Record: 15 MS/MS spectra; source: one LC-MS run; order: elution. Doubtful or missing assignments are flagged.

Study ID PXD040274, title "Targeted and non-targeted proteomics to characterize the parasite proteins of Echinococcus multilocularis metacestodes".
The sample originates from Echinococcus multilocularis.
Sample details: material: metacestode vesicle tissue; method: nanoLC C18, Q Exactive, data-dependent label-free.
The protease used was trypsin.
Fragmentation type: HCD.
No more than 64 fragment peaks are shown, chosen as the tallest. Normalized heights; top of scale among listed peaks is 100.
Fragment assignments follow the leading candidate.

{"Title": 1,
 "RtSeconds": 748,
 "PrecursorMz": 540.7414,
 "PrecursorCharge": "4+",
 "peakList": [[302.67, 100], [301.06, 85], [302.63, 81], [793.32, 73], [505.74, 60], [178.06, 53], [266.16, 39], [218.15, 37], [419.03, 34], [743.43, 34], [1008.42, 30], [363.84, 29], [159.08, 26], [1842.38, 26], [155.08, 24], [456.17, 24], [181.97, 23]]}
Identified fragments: 218.15: y2 +AK, 793.32: y7, 1008.42: y9 +SQ, 266.16: b2 +HK, 505.74: b10++
Proposed peptides:
1. HKSQVNGSGDAASQDDESEAK | good, 90%
PTMs: none | Calculated monoisotopic mass: 2158.9363 Da | Backbone bonds with an ion: 5 of 20 | Neutral mass: 2158.936 Da

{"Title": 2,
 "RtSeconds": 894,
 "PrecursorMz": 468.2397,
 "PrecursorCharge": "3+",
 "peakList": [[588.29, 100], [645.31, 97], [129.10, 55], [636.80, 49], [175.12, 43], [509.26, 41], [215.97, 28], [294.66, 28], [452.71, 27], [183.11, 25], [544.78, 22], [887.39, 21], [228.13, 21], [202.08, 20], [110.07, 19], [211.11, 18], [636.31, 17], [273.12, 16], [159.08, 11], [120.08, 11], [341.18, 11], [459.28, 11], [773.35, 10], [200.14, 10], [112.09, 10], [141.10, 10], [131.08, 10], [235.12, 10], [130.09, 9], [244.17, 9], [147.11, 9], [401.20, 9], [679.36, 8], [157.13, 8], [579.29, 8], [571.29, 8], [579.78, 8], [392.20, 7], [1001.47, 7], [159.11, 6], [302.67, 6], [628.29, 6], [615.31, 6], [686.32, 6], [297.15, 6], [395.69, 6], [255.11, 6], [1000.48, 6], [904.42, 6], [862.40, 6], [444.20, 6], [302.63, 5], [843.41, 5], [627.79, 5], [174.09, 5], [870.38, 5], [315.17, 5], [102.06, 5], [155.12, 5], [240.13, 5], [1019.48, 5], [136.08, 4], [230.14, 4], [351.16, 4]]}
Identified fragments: 175.12: y1 +R, 459.28: y3 +QR, 230.14: y3++, 294.66: y4++ +E, 395.69: y6++ +SD, 904.42: y7 +N, 452.71: y7++, 509.26: y8++ +I, 544.78: y9++ +A, 588.29: y10++ +S, 645.31: y11++ +N, 228.13: b2 +IN, 315.17: b3 +S, 571.29: y4-NH3, 686.32: y5-NH3, 773.35: y6-NH3, 887.39: y7-NH3, 444.20: y7-NH3++, 1000.48: y8-NH3, 579.29: y10-H2O++, 579.78: y10-NH3++, 636.31: y11-H2O++, 636.80: y11-NH3++, 211.11: b2-NH3, 297.15: b3-H2O, 200.14: a2, 131.08: SA-CO internal, 159.08: SA internal, 174.09: NS-CO internal, 202.08: NS internal, 255.11: NSA-H2O internal, 273.12: NSA internal, 102.06: Imm-E, 112.09: Imm-R-NH3
Proposed peptides:
1. INSAINSDEQRR | firm, 99%
PTMs: none | Calculated monoisotopic mass: 1401.6961 Da | Backbone bonds with an ion: 9 of 11 | From protein: GMP synthase (glutamine-hydrolyzing) (EmuJ_001198000, A0A068XUU5) | Neutral mass: 1401.697 Da

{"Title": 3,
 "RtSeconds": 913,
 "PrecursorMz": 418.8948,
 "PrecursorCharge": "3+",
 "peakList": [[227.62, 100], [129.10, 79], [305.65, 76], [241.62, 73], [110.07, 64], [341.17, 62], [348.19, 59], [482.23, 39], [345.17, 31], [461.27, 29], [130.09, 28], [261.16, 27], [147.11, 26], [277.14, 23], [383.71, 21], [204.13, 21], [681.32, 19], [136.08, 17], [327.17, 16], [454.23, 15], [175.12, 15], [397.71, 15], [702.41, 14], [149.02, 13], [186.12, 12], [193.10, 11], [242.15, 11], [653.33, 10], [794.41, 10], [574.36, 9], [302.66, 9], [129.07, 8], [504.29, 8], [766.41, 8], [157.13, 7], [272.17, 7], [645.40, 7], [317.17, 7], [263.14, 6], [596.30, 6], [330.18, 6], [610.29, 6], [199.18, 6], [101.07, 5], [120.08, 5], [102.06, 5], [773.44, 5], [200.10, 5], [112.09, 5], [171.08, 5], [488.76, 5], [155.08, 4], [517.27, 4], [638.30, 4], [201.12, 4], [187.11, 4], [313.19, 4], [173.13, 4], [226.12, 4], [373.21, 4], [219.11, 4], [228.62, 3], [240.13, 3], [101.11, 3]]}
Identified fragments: 147.11: y1 +K, 204.13: y2 +G, 261.16: y3 +G, 348.19: y4 +S, 461.27: y5 +I, 574.36: y6 +I, 645.40: y7 +A, 702.41: y8 +G, 773.44: y9 +A, 345.17: b3 +RMG, 482.23: b4 +H, 241.62: b4++, 277.14: b5++ +A, 610.29: b6 +G, 305.65: b6++, 681.32: b7 +A, 341.17: b7++, 794.41: b8 +I, 397.71: b8++, 129.10: y1-H2O, 130.09: y1-NH3, 186.12: y2-H2O, 187.11: y2-NH3, 330.18: y4-H2O, 488.76: b10-H2O++, 517.27: b11-H2O++, 317.17: a3, 454.23: a4, 653.33: a7, 766.41: a8, 101.07: AG-CO internal, 129.07: AG internal, 173.13: IS-CO internal, 200.10: AGA internal, 201.12: IS internal, 242.15: GAI internal, 313.19: AGAI internal, 101.11: Imm-K, 110.07: Imm-H, 112.09: Imm-R-NH3
Proposed peptides:
1. RMGHAGAIISGGK | firm, 99%
PTMs: none | Calculated monoisotopic mass: 1253.6663 Da | Backbone bonds with an ion: 10 of 12 | From protein: Succinate--CoA ligase [ADP/GDP-forming] subunit alpha, mitochondrial (EmuJ_001199000, A0A068XYV5) | Neutral mass: 1253.663 Da

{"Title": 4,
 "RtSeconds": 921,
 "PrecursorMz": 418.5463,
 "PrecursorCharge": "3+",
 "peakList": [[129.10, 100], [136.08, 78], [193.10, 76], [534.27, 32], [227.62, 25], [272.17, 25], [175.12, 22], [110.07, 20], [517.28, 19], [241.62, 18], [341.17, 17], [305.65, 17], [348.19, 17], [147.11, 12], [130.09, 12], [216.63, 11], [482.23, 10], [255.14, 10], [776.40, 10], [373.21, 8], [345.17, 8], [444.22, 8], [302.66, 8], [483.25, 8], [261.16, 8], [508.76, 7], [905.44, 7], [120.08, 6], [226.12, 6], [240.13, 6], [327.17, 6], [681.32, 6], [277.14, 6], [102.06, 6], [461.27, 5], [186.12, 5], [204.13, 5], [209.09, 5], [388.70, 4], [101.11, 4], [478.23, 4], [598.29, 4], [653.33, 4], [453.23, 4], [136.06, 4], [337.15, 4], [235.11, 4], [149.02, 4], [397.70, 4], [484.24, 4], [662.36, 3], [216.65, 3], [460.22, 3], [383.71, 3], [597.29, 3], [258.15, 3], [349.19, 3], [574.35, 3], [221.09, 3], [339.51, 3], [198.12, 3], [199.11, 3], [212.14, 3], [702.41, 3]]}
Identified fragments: 175.12: y1 +R, 272.17: y2 +P, 534.27: y4 +DF, 662.36: y5 +K, 776.40: y6 +N, 388.70: y6++, 905.44: y7 +E, 453.23: y7++, 517.28: y8++ +K, 221.09: b2 +GY, 349.19: b3 +K, 478.23: b4 +E, 255.14: y2-NH3, 444.22: y7-H2O++, 508.76: y8-NH3++, 460.22: b4-H2O, 193.10: a2, 240.13: KE-H2O internal, 258.15: KE internal, 101.11: Imm-K, 102.06: Imm-E, 120.08: Imm-F, 136.08: Imm-Y
Proposed peptides:
1. GYKENKDFPR | firm, 99%
PTMs: none | Calculated monoisotopic mass: 1252.6200 Da | Backbone bonds with an ion: 7 of 9 | From protein: Cat eye syndrome critical region protein 5 (EmuJ_000771600, A0A068YD55) | Neutral mass: 1252.617 Da
Likely interfering peptide: RMGHAGAIISGGK, charge 3, m/z 418.89; its peaks: 147.11: y1, 204.13: y2, 261.16: y3, 345.17: b3, 348.19: y4, 461.27: y5, 482.23: b4, 681.32: b7, 702.41: y8

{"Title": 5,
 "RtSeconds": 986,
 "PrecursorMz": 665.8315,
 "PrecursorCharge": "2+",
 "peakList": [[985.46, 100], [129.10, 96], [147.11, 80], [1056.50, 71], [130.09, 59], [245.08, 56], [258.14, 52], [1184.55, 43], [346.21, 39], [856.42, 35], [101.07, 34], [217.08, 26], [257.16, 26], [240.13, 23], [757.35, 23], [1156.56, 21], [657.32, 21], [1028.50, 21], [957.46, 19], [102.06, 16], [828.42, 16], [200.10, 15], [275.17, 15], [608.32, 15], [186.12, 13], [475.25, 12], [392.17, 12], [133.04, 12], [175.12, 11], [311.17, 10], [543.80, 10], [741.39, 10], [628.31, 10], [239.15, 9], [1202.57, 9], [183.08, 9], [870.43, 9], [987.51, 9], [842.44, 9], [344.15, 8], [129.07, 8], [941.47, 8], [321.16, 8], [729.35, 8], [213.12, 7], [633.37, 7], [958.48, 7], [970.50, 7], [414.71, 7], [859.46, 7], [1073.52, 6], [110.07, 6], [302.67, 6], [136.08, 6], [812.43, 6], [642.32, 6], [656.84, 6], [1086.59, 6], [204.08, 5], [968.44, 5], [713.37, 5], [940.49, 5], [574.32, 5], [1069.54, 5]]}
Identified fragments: 147.11: y1 +K, 275.17: y2 +Q, 346.21: y3 +A, 475.25: y4 +E, 574.32: y5 +V, 859.46: y7 +RE, 1086.59: y9 +VQ, 543.80: y9++, 608.32: y10++ +E, 245.08: b2 +DE, 344.15: b3 +V, 628.31: b5 +QR, 757.35: b6 +E, 856.42: b7 +V, 985.46: b8 +E, 1056.50: b9 +A, 1184.55: b10 +Q, 129.10: y1-H2O, 130.09: y1-NH3, 257.16: y2-H2O, 258.14: y2-NH3, 842.44: y7-NH3, 970.50: y8-NH3, 968.44: b8-NH3, 217.08: a2, 729.35: a6, 828.42: a7, 957.46: a8, 1028.50: a9, 1156.56: a10, 657.32: prec-NH3++, 200.10: AQ internal, 101.07: Imm-Q, 102.06: Imm-E
Proposed peptides:
1. DEVQREVEAQK | firm, 99%
PTMs: none | Calculated monoisotopic mass: 1329.6525 Da | Backbone bonds with an ion: 10 of 10 | Neutral mass: 1329.648 Da

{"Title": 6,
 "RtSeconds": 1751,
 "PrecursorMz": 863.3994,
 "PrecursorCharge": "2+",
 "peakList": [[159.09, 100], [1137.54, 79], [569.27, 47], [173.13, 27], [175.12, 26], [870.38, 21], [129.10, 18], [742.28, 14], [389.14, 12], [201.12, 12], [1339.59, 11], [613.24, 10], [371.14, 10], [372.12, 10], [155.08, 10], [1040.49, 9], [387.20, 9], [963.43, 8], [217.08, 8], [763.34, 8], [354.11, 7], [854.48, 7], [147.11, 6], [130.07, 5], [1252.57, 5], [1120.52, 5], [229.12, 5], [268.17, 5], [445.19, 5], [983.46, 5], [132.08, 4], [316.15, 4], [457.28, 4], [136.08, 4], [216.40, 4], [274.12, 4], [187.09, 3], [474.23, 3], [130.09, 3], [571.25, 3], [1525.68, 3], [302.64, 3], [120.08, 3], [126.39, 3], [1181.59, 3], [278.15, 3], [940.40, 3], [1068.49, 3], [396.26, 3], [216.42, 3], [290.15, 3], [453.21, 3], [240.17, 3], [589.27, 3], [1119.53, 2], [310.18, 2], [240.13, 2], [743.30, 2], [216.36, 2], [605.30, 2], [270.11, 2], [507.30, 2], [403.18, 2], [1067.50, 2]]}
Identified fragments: 175.12: y1 +R, 290.15: y2 +D, 453.21: y3 +Y, 613.24: y4 +C(+57.02), 742.28: y5 +E, 870.38: y6 +K, 983.46: y7 +I, 1040.49: y8 +G, 1137.54: y9 +P, 569.27: y9++, 1252.57: y10 +D, 1339.59: y11 +S, 1525.68: y12 +W, 763.34: y12++, 201.12: b2 +SL, 387.20: b3 +W, 474.23: b4 +S, 589.27: b5 +D, 1119.53: y9-H2O, 1120.52: y9-NH3, 571.25: b5-H2O, 173.13: a2, 155.08: PG internal, 268.17: PGI internal, 270.11: DPG internal, 274.12: WS internal, 371.14: WSD-H2O internal, 389.14: WSD internal, 396.26: PGIK internal, 136.08: Imm-Y, 159.09: Imm-W
Proposed peptides:
1. SLWSDPGIKEC(+57.02)YDR | firm, 99%
PTMs: carbamidomethylation on C11 | Calculated monoisotopic mass: 1724.7828 Da | Backbone bonds with an ion: 12 of 13 | From protein: Guanine nucleotide-binding protein subunit alpha (EmuJ_000305900, A0A068XV66) | Neutral mass: 1724.784 Da

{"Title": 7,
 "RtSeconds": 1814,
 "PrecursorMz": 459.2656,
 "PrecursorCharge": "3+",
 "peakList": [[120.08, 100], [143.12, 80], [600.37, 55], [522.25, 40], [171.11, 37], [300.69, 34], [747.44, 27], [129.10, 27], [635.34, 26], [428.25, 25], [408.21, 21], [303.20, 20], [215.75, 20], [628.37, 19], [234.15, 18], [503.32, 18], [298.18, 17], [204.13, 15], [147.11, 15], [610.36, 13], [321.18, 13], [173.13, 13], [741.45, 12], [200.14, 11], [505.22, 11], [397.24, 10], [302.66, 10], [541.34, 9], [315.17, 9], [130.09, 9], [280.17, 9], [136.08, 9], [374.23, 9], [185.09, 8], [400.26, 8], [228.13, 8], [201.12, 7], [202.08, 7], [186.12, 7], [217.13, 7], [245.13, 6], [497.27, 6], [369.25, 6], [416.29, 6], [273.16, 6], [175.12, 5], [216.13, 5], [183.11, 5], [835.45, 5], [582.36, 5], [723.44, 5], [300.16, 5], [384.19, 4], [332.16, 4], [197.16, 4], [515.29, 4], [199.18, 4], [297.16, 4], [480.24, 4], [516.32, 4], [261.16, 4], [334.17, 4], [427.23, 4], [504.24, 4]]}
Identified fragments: 147.11: y1 +K, 234.15: y2 +S, 321.18: y3 +S, 408.21: y4 +S, 522.25: y5 +N, 635.34: y6 +L, 835.45: y8 +SL, 186.12: b2 +KG, 315.17: b3 +E, 428.25: b4 +I, 541.34: b5 +L, 628.37: b6 +S, 741.45: b7 +L, 129.10: y1-H2O, 130.09: y1-NH3, 216.13: y2-H2O, 504.24: y5-H2O, 505.22: y5-NH3, 297.16: b3-H2O, 610.36: b6-H2O, 723.44: b7-H2O, 400.26: a4, 600.37: a6, 300.16: GEI internal
Proposed peptides:
1. KGEILSLLNSSSK | firm, 99%
PTMs: none | Calculated monoisotopic mass: 1374.7718 Da | Backbone bonds with an ion: 11 of 12 | From protein: Spectrin alpha actinin (EmuJ_000151600, A0A087VZH0) | Neutral mass: 1374.775 Da

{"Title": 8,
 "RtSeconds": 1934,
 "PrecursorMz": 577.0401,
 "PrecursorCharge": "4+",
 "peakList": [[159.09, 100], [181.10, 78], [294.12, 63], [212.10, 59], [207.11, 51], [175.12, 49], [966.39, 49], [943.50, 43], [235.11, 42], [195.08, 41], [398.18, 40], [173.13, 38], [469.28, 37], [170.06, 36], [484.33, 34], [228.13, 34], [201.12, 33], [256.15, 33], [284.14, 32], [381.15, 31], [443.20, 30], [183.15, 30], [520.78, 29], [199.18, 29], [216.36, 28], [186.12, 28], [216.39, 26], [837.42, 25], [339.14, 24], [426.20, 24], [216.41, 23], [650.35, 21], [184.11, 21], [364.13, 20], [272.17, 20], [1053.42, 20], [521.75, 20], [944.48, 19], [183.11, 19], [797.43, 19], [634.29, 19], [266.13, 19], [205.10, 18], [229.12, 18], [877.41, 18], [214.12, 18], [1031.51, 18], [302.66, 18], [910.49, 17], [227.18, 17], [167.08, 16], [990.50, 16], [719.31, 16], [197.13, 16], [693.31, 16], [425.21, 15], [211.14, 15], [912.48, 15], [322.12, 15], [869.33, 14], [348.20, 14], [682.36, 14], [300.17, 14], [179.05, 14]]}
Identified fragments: no ion series assigned
Proposed peptides: no reliable match
Neutral mass: 2304.131 Da

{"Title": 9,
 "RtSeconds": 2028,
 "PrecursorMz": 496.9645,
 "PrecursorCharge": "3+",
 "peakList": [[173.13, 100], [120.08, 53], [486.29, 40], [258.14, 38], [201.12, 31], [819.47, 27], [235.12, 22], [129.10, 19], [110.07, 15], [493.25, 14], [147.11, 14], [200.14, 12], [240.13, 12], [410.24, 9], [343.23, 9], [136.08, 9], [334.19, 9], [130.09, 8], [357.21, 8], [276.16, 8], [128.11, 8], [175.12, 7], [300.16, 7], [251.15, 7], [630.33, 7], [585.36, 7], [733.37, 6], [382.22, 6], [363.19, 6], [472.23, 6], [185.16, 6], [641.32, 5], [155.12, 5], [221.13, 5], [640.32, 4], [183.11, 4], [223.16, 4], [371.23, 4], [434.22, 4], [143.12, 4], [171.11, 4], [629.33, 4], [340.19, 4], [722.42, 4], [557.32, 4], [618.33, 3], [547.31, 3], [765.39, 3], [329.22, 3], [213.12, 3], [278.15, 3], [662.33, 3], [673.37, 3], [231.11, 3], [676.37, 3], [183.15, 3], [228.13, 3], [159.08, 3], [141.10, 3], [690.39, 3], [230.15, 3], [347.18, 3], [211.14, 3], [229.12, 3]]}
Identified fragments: 147.11: y1 +K, 276.16: y2 +E, 486.29: y4 +PI, 585.36: y5 +V, 722.42: y6 +H, 819.47: y7 +P, 410.24: y7++, 201.12: b2 +TV, 129.10: y1-H2O, 130.09: y1-NH3, 258.14: y2-H2O, 371.23: y3-H2O, 183.11: b2-H2O, 173.13: a2, 143.12: GL-CO internal, 171.11: GL internal, 183.15: PI-CO internal, 211.14: PI internal, 235.12: PH internal, 334.19: VPH internal, 340.19: PIE internal, 357.21: VISG internal, 673.37: PHVPIE internal, 110.07: Imm-H
Proposed peptides:
1. TVISGLVPHVPIEK | firm, 99%
PTMs: none | Calculated monoisotopic mass: 1487.8712 Da | Backbone bonds with an ion: 7 of 13 | From protein: Aminoacyl tRNA synthase complex interacting (EmuJ_001100200, A0A068YIZ3) | Neutral mass: 1487.872 Da

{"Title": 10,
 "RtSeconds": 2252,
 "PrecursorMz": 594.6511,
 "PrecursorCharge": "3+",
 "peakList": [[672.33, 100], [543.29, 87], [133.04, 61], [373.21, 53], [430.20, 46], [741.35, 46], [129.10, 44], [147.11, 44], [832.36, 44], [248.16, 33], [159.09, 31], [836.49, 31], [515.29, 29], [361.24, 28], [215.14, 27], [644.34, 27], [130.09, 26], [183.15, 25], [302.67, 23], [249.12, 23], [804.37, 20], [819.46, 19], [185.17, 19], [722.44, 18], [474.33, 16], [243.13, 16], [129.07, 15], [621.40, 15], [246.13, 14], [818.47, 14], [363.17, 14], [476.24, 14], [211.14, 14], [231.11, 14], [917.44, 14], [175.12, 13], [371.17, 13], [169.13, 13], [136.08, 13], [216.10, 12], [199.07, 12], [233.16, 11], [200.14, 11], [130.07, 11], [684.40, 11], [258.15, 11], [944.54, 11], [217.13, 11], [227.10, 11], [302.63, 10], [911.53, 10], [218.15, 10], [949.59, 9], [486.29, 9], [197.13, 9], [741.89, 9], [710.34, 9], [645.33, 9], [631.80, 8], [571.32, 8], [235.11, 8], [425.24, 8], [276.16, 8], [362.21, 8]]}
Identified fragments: 147.11: y1 +K, 248.16: y2 +T, 361.24: y3 +L, 474.33: y4 +L, 621.40: y5 +F, 722.44: y6 +T, 836.49: y7 +N, 430.20: b4, 543.29: b5 +L, 672.33: b6 +E, 832.36: b7 +C(+57.02), 129.10: y1-H2O, 130.09: y1-NH3, 818.47: y7-H2O, 819.46: y7-NH3, 515.29: a5, 644.34: a6, 362.21: TFL internal, 363.17: NTF internal, 133.04: Imm-C(cam)
Proposed peptides:
1. RSEGLEC(+57.02)LNTFLLTK selected as M+1 | good, 90%
PTMs: carbamidomethylation on C7 | Calculated monoisotopic mass: 1779.9189 Da | Backbone bonds with an ion: 11 of 14 | Neutral mass: 1780.931 Da (M+1 peak)

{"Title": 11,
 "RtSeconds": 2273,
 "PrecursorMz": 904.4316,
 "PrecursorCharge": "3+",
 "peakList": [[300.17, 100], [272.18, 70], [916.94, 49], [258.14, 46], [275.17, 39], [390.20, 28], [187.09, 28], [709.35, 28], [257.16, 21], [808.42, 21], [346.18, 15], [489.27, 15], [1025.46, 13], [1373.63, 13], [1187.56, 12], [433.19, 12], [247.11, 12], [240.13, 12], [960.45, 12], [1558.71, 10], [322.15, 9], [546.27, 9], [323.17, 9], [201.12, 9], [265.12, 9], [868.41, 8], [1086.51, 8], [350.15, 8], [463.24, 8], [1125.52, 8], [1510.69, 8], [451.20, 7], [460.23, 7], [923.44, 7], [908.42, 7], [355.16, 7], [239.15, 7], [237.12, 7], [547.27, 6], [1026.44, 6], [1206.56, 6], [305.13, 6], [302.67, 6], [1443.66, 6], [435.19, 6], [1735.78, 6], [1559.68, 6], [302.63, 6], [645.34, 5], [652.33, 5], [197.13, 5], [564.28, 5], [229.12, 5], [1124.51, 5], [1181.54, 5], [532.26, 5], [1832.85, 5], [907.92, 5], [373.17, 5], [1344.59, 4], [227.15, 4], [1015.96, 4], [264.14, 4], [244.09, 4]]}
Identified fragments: 275.17: y2 +QK, 390.20: y3 +D, 489.27: y4 +V, 652.33: y5 +Y, 709.35: y6 +G, 808.42: y7 +V, 923.44: y8 +D, 1086.51: y9 +Y, 1187.56: y10 +T, 1373.63: y11 +W, 1510.69: y12 +H, 868.41: y14++ +PQ, 1832.85: y15 +P, 916.94: y15++, 960.45: y16++ +S, 1206.56: y20++, 300.17: b2 +IW, 463.24: b3 +Y, 564.28: b4 +T, 257.16: y2-H2O, 258.14: y2-NH3, 373.17: y3-NH3, 187.09: y3-NH3++, 346.18: y6-H2O++, 907.92: y15-H2O++, 908.42: y15-NH3++, 1015.96: y17-H2O++, 546.27: b4-H2O, 645.34: b5-H2O, 272.18: a2, 201.12: TV internal, 229.12: VE internal, 237.12: YT-CO internal, 244.09: DQ internal, 247.11: YT-H2O internal, 265.12: YT internal, 322.15: WY-CO internal, 323.17: PPQ internal, 350.15: WY internal, 433.19: WYT-H2O internal, 435.19: YDVG internal, 451.20: WYT internal, 460.23: PPQH internal
Proposed peptides:
1. IWYTVESPPQHWTYDVGYVDQK | firm, 99%
PTMs: none | Calculated monoisotopic mass: 2710.2704 Da | Backbone bonds with an ion: 17 of 21 | From protein: NADH cytochrome b5 reductase 3 (EmuJ_000865900, A0A068YCN9) | Neutral mass: 2710.273 Da

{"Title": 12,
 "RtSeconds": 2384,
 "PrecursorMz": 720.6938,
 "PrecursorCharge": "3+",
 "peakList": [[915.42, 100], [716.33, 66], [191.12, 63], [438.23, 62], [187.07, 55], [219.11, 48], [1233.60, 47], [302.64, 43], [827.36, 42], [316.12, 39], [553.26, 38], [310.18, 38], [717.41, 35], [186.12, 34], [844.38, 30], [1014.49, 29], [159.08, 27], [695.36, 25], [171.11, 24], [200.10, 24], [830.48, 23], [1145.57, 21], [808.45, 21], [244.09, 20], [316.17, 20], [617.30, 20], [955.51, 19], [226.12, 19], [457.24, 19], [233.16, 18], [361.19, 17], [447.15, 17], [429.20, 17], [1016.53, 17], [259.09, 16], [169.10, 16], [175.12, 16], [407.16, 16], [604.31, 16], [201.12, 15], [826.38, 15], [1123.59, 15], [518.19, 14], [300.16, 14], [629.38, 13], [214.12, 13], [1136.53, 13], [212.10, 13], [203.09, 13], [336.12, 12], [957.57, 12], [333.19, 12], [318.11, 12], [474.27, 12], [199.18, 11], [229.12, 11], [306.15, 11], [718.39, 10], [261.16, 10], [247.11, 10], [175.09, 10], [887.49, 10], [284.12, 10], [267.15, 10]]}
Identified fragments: 310.18: y2 +YK, 438.23: y4 +GA, 553.26: y5 +D, 716.33: y6 +Y, 844.38: y7 +Q, 915.42: y8 +A, 1014.49: y9 +V, 457.24: b4, 604.31: b5 +F, 830.48: b7 +IL, 887.49: b8 +G, 1016.53: b9 +E, 1145.57: b10 +E, 826.38: y7-H2O, 827.36: y7-NH3, 226.12: b2-H2O, 244.09: DGA internal, 300.16: LGE internal, 316.12: GEE internal, 336.12: YDG internal, 361.19: NVF internal, 407.16: QYD internal, 429.20: LGEE internal, 474.27: NVFI internal
Proposed peptides:
1. DKNVFILGEEVAQYDGAYK selected as M+1 | good, 90%
PTMs: none | Calculated monoisotopic mass: 2158.0582 Da | Backbone bonds with an ion: 12 of 18 | Neutral mass: 2159.060 Da (M+1 peak)

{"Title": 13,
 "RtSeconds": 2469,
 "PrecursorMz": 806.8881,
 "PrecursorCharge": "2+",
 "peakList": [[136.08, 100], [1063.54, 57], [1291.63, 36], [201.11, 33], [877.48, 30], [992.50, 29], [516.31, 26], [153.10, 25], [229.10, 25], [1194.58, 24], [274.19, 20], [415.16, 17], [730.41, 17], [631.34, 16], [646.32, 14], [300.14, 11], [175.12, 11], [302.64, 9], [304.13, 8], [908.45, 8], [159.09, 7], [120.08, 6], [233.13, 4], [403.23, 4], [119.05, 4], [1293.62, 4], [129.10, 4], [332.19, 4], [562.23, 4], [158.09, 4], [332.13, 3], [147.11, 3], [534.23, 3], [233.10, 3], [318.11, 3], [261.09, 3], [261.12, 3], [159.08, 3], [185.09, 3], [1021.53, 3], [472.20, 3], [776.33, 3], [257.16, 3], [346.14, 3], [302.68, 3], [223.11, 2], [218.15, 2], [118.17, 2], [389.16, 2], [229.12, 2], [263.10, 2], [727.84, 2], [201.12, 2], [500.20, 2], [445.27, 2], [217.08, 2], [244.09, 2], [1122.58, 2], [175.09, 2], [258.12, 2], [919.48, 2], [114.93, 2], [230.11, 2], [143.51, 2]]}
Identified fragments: 175.12: y1 +R, 274.19: y2 +V, 403.23: y3 +E, 516.31: y4 +L, 631.34: y5 +D, 730.41: y6 +V, 877.48: y7 +F, 992.50: y8 +D, 1063.54: y9 +A, 1194.58: y10 +M, 1291.63: y11 +P, 646.32: y11++, 159.08: b2 +AS, 158.09: y1-NH3, 257.16: y2-NH3, 304.13: b3-H2O, 201.11: PM-CO internal, 229.10: PM internal, 233.13: YP-CO internal, 261.12: YP internal, 263.10: DF internal, 300.14: PMA internal, 318.11: MAD internal, 415.16: PMAD internal, 562.23: PMADF internal, 120.08: Imm-F, 136.08: Imm-Y
Proposed peptides:
1. ASYPMADFVDLEVR | firm, 99%
PTMs: none | Calculated monoisotopic mass: 1611.7603 Da | Backbone bonds with an ion: 12 of 13 | Neutral mass: 1611.762 Da

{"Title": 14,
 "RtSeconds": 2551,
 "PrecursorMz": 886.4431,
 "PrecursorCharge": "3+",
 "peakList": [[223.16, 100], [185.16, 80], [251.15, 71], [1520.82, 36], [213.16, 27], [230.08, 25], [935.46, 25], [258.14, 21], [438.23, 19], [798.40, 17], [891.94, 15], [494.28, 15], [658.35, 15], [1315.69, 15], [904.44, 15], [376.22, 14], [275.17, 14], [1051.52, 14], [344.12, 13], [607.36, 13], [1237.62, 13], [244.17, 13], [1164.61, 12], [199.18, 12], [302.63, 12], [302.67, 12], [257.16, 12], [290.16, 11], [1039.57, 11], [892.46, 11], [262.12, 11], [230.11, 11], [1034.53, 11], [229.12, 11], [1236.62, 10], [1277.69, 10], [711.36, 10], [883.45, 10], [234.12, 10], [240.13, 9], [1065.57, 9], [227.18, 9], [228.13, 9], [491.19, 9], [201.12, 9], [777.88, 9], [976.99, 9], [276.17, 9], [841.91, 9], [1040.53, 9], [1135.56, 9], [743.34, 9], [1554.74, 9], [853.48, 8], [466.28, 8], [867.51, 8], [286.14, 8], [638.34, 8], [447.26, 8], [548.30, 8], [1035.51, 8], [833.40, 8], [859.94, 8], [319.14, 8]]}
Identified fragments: no ion series assigned
Proposed peptides: no confident match
Neutral mass: 2656.307 Da

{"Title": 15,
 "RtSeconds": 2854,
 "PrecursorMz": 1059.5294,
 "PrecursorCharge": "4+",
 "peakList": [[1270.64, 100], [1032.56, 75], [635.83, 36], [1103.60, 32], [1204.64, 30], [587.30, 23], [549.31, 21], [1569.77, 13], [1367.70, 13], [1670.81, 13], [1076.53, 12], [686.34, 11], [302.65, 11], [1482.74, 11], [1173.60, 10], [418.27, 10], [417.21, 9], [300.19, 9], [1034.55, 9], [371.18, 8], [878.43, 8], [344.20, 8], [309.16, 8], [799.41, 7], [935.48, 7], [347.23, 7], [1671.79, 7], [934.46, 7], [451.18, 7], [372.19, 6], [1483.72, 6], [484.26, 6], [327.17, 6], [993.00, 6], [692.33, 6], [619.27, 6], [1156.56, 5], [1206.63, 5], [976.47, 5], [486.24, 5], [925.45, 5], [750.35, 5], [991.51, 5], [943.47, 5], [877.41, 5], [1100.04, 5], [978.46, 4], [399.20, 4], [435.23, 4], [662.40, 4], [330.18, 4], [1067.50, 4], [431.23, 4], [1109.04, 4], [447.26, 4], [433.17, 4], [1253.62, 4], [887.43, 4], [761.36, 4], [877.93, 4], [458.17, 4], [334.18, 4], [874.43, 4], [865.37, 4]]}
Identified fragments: no ion series assigned
Proposed peptides: none found
Neutral mass: 4234.088 Da